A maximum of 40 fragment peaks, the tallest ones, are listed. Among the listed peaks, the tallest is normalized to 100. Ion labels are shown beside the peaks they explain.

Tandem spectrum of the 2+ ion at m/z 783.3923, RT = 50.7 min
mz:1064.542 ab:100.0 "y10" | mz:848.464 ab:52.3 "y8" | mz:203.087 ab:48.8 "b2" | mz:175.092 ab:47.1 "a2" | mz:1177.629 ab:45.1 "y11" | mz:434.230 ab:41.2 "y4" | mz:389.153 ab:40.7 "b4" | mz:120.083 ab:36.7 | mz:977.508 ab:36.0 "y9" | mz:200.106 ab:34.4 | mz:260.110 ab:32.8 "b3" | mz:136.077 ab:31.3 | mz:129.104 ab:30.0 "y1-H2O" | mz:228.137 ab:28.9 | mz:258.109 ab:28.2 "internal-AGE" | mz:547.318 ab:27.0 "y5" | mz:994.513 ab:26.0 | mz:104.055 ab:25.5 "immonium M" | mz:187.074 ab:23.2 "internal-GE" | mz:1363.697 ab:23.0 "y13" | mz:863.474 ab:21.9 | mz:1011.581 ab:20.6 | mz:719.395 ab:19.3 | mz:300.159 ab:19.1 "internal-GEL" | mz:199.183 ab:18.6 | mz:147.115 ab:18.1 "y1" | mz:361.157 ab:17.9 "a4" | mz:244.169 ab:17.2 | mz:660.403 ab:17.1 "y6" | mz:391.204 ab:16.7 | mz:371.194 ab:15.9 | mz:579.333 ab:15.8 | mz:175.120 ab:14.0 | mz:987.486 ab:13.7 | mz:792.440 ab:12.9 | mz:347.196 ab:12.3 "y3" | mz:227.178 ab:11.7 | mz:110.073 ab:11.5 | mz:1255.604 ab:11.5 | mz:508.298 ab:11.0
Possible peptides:
#1 MAGELSEGMILSAEK (prob. 0.99)
PTMs: none | Formula: C65H112N16O24S2 | Theoretical neutral mass: 1564.7477 Da | Precursor mass error: +14.3 ppm | Bond coverage: 11 of 14
Probable co-eluting peptide: ILEEAHVAMPSGEGFGM[+15.9949]AGYLR/3 at m/z 784.39, with 175.120 is y1 | 227.178 is b2 | 508.298 is y4 | 579.333 is y5 | 792.440 is b7 | 863.474 is b8 | 987.486 is y9 | 994.513 is b9

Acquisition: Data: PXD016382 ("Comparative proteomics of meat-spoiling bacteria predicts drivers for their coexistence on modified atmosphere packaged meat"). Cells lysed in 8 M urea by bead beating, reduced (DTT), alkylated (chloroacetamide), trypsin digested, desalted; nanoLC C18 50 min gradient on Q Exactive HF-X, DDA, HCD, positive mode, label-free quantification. Recorded for this sample: material: bacterial cells; medium: meat simulation medium; time: exponential growth phase. Enzymatic digestion was performed using trypsin. Spectra from Q Exactive HF-X, fragmentation method HCD.